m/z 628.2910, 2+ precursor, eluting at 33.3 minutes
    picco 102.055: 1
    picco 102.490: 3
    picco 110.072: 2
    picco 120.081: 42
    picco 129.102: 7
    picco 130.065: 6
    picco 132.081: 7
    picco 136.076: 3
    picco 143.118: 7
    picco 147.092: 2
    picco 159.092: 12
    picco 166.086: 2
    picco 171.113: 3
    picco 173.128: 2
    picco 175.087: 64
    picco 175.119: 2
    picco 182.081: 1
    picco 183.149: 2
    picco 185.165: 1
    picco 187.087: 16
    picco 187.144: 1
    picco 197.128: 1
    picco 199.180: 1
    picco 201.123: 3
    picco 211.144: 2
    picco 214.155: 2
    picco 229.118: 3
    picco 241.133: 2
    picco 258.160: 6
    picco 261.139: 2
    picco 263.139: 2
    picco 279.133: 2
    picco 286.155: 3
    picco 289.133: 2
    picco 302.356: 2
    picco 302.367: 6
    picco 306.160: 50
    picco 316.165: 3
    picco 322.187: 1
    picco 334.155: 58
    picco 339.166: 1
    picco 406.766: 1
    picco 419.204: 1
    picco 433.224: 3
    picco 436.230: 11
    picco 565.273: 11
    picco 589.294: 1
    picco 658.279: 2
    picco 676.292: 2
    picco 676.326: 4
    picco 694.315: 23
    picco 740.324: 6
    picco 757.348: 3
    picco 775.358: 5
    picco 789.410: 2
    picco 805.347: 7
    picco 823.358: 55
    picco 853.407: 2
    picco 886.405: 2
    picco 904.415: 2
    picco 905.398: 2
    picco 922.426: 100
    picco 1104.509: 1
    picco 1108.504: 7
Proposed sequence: FWVEEENRF
Confidence: high
Mods: none; Precursor mass error: +0.4 ppm; Bond coverage: 8 of 8; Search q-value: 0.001; Protein's organism: Legionella pneumophila; Neutral mass: 1254.567 Da; Peptide ends: one end was not made by the enzyme; Stretches of unproven order: none
Peak labels: y1 (166.086) | y2 (322.187) | y3 (436.230) | y4 (565.273) | y5 (694.315) | y6 (823.358) | y7 (922.426) | y8 (1108.504) | b2 (334.155) | b3 (433.224) | y3-NH3 (419.204) | y6-H2O (805.347) | y7-H2O (904.415) | y7-NH3 (905.398) | a2 (306.160) | internal VE-CO (201.123) | internal VE (229.118) | internal WV-CO (258.160) | internal WV (286.155) | immonium E (102.055) | immonium F (120.081) | immonium W (159.092)

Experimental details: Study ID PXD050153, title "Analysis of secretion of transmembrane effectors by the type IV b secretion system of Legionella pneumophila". This sample is of Legionella pneumophila origin. Proteolytic enzyme: trypsin. Precursors were fragmented using HCD; instrument: Q Exactive.